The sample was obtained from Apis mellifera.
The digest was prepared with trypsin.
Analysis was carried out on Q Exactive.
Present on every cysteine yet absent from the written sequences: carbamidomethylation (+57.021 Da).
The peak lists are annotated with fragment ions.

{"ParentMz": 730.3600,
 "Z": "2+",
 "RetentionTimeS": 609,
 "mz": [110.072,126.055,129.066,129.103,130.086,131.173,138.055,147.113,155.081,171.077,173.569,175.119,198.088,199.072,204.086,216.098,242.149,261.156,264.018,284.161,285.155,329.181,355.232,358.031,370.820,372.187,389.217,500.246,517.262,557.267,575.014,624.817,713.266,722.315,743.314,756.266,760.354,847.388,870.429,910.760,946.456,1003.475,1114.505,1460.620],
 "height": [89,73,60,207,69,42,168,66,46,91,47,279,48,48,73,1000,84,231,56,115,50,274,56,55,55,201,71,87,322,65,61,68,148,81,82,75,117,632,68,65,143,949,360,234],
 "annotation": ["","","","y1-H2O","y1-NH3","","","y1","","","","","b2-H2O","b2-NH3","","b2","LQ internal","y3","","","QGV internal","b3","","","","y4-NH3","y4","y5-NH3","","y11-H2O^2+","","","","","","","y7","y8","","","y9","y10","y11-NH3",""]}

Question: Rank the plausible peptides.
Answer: TNLQGVSNEQQGGK - 99%

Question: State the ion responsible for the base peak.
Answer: m/z 216.098, ion b2, the first 2 residues (TN), charge 1+.

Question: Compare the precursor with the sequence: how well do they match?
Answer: Calculation gives m/z 730.3604, hence an error of -0.6 ppm.

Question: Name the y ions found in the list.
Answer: y1, y3, y4, y7, y8, y9 and y10.